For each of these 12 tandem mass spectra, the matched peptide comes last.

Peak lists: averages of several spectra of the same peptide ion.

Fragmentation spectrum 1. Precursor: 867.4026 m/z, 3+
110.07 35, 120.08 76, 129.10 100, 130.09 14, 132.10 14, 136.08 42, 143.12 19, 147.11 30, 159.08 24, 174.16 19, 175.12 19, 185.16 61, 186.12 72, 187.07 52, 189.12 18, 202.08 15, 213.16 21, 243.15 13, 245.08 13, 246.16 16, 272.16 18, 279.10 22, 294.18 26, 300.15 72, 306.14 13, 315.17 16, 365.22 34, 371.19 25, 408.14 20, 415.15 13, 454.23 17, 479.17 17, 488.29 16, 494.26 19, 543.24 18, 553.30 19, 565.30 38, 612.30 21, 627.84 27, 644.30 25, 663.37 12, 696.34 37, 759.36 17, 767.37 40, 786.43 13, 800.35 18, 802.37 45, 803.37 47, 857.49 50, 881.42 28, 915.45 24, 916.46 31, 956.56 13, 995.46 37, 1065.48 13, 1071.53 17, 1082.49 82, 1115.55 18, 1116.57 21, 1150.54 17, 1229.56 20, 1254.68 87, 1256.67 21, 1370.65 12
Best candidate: DAIATVNKQEDANF(+0.98)SNNAMAEAFK, 0.99
Share of listed intensity explained: 48% | Bond coverage: 14 of 23
Assignments: {"immonium F": 120.08, "y1-H2O": 129.10, "y1-NH3": 130.09, "y1": 147.11, "a2": 159.08, "b2": 187.07, "SN internal": 202.08, "NK internal": 243.15, "ED internal": 245.08, "a3": 272.16, "y2": 294.18, "b3": 300.15, "TVN internal": 315.17, "y3": 365.22, "b4": 371.19, "b5-H2O": 454.23, "y4": 494.26, "b6-H2O": 553.30, "y5": 565.30, "y6": 696.34, "y7": 767.37, "b15++": 803.37, "y8": 881.42, "y9": 995.46, "y10": 1082.49, "b13": 1370.65}

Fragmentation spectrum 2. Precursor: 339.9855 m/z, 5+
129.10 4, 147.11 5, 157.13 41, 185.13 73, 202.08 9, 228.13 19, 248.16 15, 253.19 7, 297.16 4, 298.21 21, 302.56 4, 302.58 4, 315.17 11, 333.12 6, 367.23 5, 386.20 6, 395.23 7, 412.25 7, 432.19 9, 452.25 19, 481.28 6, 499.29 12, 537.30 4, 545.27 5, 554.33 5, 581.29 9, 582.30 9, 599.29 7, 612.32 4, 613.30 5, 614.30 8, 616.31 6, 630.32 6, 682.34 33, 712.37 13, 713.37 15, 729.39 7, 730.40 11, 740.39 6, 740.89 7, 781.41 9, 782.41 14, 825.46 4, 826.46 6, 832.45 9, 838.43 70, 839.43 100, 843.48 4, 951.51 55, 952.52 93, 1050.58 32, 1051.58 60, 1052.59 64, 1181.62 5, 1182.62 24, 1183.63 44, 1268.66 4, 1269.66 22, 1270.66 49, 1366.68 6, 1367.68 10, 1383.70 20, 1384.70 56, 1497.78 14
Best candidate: ALLNSM(+15.99)VIGVTEGFTK, 0.99
Share of listed intensity explained: 35% | Bond coverage: 14 of 15
Assignments: {"y1-H2O": 129.10, "y1": 147.11, "a2": 157.13, "b2": 185.13, "y2": 248.16, "LNS-H2O internal": 297.16, "b3": 298.21, "LNS internal": 315.17, "y3": 395.23, "b4": 412.25, "y4": 452.25, "b5-H2O": 481.28, "b5": 499.29, "y5": 581.29, "y6": 682.34, "y7": 781.41, "y8": 838.43, "y9": 951.51, "y10": 1050.58}

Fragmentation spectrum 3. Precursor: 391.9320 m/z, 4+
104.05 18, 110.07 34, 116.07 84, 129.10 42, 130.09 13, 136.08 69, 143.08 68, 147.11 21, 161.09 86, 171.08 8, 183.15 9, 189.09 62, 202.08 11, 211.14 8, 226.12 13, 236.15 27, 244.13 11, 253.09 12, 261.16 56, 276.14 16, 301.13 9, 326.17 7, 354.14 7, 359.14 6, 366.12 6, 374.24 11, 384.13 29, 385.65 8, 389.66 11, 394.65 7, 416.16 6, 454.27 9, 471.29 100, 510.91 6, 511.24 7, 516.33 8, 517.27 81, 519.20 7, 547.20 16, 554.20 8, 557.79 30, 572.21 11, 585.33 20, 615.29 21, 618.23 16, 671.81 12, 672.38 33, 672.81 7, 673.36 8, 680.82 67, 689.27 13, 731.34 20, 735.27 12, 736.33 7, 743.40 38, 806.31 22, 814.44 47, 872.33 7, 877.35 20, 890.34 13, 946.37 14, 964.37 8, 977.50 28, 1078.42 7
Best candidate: STM(+15.99)DHYAASNPLNK, 0.98
Share of listed intensity explained: 58% | Bond coverage: 11 of 13
Assignments: {"immonium M": 104.05, "immonium H": 110.07, "y1-H2O": 129.10, "y1-NH3": 130.09, "immonium Y": 136.08, "AA internal": 143.08, "y1": 147.11, "a2": 161.09, "b2-H2O": 171.08, "PL-CO internal": 183.15, "b2": 189.09, "SN internal": 202.08, "PL internal": 211.14, "y4++": 236.15, "y2-NH3": 244.13, "DH internal": 253.09, "y2": 261.16, "HY internal": 301.13, "y3": 374.24, "DHY internal": 416.16, "y4-NH3": 454.27, "y4": 471.29, "y10++": 557.79, "y5": 585.33, "y11++": 615.29, "y7": 743.40, "y8": 814.44, "y9": 977.50}

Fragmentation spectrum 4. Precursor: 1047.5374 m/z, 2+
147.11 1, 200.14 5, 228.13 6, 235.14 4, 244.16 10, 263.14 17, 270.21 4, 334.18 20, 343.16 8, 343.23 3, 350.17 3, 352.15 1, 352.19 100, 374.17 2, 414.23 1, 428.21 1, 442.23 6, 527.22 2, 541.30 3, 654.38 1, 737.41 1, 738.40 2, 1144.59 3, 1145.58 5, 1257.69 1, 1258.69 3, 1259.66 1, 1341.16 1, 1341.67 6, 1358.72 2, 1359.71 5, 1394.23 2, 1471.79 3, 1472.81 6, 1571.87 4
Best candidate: NIDVVFTIC(+47.98)DLLDEIVPK, 0.90
Share of listed intensity explained: 18% | Bond coverage: 7 of 17
Assignments: {"y1": 147.11, "a2": 200.14, "b2": 228.13, "y2": 244.16, "b3": 343.16, "y3": 343.23, "a4": 414.23, "b4": 442.23, "b5": 541.30}

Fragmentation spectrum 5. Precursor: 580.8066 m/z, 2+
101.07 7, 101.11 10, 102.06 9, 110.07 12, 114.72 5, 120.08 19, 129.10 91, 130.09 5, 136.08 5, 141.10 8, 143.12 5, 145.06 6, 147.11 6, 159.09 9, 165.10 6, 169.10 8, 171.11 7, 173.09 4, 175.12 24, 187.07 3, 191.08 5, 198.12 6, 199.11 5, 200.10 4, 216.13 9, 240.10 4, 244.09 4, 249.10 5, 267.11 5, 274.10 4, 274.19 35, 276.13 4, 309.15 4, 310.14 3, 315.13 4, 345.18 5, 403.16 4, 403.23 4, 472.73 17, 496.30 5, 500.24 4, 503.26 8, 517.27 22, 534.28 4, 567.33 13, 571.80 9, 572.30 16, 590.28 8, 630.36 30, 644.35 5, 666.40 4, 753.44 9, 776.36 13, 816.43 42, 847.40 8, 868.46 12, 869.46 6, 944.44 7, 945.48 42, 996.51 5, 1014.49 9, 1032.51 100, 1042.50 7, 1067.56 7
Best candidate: KSEWLNEVR, 0.99
Share of listed intensity explained: 51% | Bond coverage: 8 of 8
Assignments: {"a1": 101.11, "immonium E": 102.06, "immonium W": 159.09, "y1": 175.12, "b2-H2O": 198.12, "b2-NH3": 199.11, "b2": 216.13, "NE internal": 244.09, "y2": 274.19, "b3": 345.18, "SEW internal": 403.16, "y3": 403.23, "y4-NH3": 500.24, "y4": 517.27, "p-H2O++": 571.80, "p-NH3++": 572.30, "y5": 630.36, "y6": 816.43, "y7": 945.48, "y8-H2O": 1014.49, "y8": 1032.51}

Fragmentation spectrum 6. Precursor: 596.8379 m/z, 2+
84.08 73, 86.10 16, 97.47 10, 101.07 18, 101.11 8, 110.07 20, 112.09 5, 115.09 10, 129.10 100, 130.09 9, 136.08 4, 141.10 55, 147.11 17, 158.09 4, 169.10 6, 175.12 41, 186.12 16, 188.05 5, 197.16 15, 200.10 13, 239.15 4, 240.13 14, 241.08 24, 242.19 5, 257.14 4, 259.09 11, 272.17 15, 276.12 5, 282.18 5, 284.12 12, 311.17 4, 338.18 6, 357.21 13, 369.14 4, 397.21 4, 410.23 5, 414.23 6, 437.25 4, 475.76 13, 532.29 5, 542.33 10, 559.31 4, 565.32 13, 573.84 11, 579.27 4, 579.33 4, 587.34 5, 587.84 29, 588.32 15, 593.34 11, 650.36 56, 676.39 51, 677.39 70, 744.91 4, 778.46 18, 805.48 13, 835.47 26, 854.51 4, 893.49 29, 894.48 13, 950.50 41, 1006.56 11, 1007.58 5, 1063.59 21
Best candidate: KLDK(+58.01)GGVVYR, 0.99
Share of listed intensity explained: 24% | Bond coverage: 7 of 9
Assignments: {"immonium K-NH3": 84.08, "immonium L/I": 86.10, "a1": 101.11, "immonium R-NH3": 112.09, "immonium Y": 136.08, "y1-NH3": 158.09, "y1": 175.12, "b2": 242.19, "y2": 338.18, "b3": 357.21, "y3": 437.25, "p-NH3++": 588.32, "y5": 593.34, "y6": 650.36}

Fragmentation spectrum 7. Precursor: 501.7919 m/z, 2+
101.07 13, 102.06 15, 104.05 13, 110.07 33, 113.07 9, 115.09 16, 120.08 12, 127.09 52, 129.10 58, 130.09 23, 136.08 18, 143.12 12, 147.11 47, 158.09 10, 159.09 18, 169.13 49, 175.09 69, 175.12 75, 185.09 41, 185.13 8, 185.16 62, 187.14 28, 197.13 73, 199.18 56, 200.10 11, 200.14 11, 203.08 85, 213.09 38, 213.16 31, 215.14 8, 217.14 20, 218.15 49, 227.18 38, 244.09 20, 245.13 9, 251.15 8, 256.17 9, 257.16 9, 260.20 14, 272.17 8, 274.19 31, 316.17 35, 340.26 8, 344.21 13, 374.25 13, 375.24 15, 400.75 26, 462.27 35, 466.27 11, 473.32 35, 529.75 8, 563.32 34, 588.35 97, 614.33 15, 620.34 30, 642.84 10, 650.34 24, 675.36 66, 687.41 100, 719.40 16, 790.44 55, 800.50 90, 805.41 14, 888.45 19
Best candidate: AMLVDVAKR, 0.99
Share of listed intensity explained: 34% | Bond coverage: 7 of 8
Assignments: {"immonium M": 104.05, "y1-NH3": 158.09, "a2": 175.09, "y1": 175.12, "b2": 203.08, "b3": 316.17, "y6++": 344.21, "y3": 374.25, "y7++": 400.75, "y8++": 466.27, "y4": 473.32, "y5": 588.35, "y6": 687.41, "y7": 800.50}

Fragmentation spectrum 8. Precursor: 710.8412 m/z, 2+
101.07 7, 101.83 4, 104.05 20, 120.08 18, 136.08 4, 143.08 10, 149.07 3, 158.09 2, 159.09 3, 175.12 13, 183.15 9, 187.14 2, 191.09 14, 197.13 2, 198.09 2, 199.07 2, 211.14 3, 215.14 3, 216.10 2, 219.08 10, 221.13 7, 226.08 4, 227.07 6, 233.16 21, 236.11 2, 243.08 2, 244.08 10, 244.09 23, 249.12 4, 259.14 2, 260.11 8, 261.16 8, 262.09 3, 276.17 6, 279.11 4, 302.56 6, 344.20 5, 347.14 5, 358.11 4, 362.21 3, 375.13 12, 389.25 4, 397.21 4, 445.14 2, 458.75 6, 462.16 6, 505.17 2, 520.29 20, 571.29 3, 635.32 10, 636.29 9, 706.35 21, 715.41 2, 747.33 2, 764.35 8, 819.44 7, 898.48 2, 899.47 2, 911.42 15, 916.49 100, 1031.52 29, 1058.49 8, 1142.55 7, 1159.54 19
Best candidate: FITF(+0.98)FQGC(+57.02)LMR, 0.99
Share of listed intensity explained: 23% | Bond coverage: 6 of 10
Assignments: {"immonium Q": 101.07, "immonium M": 104.05, "immonium F": 120.08, "y1-NH3": 158.09, "y1": 175.12, "a2": 233.16, "b2": 261.16, "b3-H2O": 344.20, "b3": 362.21, "y5": 636.29, "y6-NH3": 747.33, "y6": 764.35, "y7": 911.42}

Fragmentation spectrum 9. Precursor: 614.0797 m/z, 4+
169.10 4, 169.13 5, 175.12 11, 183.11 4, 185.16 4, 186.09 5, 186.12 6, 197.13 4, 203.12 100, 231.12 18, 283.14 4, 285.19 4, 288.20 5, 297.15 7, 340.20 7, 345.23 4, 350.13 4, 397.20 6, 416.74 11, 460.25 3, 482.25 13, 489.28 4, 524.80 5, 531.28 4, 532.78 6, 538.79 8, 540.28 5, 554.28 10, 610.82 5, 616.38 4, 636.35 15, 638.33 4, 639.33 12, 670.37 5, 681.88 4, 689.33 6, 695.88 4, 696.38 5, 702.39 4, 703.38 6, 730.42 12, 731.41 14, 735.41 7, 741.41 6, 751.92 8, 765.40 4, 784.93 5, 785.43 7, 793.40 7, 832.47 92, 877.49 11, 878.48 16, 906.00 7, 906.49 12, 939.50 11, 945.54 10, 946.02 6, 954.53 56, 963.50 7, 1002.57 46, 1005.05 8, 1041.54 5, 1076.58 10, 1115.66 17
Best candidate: MVGGVTPGK(+58.01)GGTTHLGLPVFNTVR, 0.90
Share of listed intensity explained: 49% | Bond coverage: 10 of 23
Assignments: {"PV-CO internal": 169.13, "y1": 175.12, "PV internal": 197.13, "a2": 203.12, "b2": 231.12, "y7++": 416.74, "y4": 489.28, "y5": 636.35, "y6": 735.41, "y15++": 784.93, "y15++ isotope": 785.43, "y7": 832.47, "y17++": 906.49, "y18-H2O++": 946.02, "y9": 1002.57, "y10": 1115.66}

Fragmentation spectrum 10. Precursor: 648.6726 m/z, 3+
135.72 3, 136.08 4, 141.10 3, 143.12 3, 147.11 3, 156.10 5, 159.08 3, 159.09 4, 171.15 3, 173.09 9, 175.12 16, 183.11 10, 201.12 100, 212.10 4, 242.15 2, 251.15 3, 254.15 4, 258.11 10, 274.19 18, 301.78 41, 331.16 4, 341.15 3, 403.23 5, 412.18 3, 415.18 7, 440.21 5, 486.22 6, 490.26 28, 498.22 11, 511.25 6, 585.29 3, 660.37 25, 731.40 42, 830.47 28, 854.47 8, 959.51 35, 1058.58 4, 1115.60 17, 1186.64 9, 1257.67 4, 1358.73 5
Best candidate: DIADAVTAAGVEVAK(+43.01)SEVR, 0.90
Share of listed intensity explained: 38% | Bond coverage: 7 of 18
Assignments: {"y1": 175.12, "a2": 201.12, "ADA internal": 258.11, "y2": 274.19, "y3": 403.23, "b4": 415.18, "b5": 486.22, "y4": 490.26, "b6": 585.29}

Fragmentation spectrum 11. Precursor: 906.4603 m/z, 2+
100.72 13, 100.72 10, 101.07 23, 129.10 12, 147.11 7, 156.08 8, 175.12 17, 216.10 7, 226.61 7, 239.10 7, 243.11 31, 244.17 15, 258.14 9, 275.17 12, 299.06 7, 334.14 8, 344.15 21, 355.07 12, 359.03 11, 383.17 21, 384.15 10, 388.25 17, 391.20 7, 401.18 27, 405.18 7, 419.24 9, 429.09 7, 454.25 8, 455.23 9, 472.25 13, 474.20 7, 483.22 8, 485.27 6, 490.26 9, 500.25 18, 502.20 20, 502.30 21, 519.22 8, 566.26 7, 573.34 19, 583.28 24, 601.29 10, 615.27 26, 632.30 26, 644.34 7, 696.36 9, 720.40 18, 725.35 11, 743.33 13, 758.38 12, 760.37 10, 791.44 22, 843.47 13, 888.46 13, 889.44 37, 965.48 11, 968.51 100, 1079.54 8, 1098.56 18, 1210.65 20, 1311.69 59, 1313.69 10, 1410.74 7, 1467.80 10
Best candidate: (+58.01)-ANTGVTLEPINSQNAPK, 0.99
Share of listed intensity explained: 34% | Bond coverage: 9 of 16
Assignments: {"immonium Q": 101.07, "y1-H2O": 129.10, "y1": 147.11, "a2": 216.10, "y2": 244.17, "TGV internal": 258.14, "b4-H2O": 384.15, "SQNA internal": 401.18, "b5-H2O": 483.22, "y6": 644.34, "y7": 758.38, "y9": 968.51, "y10-H2O": 1079.54, "y11": 1210.65, "y12": 1311.69, "y13": 1410.74, "y14": 1467.80}

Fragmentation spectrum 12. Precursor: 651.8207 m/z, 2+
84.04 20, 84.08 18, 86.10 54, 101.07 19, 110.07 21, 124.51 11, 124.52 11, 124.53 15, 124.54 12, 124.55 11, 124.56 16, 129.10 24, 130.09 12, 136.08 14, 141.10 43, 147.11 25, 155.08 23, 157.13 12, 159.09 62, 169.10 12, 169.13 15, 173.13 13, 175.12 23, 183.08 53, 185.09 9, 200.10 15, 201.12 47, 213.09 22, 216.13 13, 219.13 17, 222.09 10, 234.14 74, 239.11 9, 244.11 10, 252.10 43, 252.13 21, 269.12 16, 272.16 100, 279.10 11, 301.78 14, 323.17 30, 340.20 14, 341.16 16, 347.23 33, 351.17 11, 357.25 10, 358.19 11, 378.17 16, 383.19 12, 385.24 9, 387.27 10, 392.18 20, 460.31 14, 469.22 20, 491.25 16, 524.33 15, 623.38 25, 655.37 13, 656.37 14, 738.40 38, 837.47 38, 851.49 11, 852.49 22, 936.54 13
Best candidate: AQS(+79.97)VVDYLISK, 0.99
Share of listed intensity explained: 41% | Bond coverage: 9 of 10
Assignments: {"immonium Q-NH3": 84.04, "immonium K-NH3": 84.08, "immonium L/I": 86.10, "immonium Q": 101.07, "y1-H2O": 129.10, "y1-NH3": 130.09, "immonium Y": 136.08, "y1": 147.11, "b2-NH3": 183.08, "b2": 200.10, "y2-H2O": 216.13, "y2": 234.14, "b3-H3PO4": 269.12, "y3": 347.23, "VDY internal": 378.17, "DYL internal": 392.18, "y4": 460.31, "VDYL internal": 491.25, "y5": 623.38, "y6": 738.40, "y7": 837.47, "y8": 936.54}

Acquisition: This sample is of Escherichia coli origin. The fragments were produced by HCD.